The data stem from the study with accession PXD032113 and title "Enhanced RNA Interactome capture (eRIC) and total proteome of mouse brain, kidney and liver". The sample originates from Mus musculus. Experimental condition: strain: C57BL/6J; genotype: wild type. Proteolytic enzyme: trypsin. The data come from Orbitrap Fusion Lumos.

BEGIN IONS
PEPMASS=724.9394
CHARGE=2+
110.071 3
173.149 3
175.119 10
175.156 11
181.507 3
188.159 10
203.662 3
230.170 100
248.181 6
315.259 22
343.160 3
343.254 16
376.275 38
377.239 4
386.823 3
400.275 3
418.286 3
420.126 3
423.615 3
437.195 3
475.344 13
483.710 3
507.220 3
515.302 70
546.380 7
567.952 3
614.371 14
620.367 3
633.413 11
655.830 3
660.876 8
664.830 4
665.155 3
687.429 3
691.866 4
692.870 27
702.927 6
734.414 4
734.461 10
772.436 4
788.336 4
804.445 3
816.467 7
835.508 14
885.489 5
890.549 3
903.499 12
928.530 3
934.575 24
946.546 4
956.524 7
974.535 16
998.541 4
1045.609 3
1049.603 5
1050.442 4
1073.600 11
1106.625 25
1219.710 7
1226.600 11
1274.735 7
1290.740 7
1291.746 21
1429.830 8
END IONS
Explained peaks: 376.275 [y1+] | 475.344 [y2+] | 546.380 [y3+] | 633.413 [y4+] | 734.461 [y5+] | 835.508 [y6+] | 934.575 [y7+] | 1049.603 [y8+] | 1106.625 [y9+] | 343.254 [b1+] | 400.275 [b2+] | 515.302 [b3+] | 614.371 [b4+] | 816.467 [b6+] | 903.499 [b7+] | 974.535 [b8+] | 1073.600 [b9+] | 885.489 [b7-H2O+] | 956.524 [b8-H2O+] | 315.259 [a1+] | 946.546 [a8+] | 1045.609 [a9+] | 230.170 [intact tag]
Rank 1: (+229.16)-IGDVTTSAVK(+229.16) 99%
Chemical formula: C58[13C]8H115N13[15N]2O20 | Precursor mass error: -0.6 ppm | Share of listed intensity explained: 65% | Cleavages seen: 9 of 9 | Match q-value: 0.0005 | From protein: YTH domain-containing family protein 1 (Ythdf1, P59326) | Precursor neutral mass: 1447.864 Da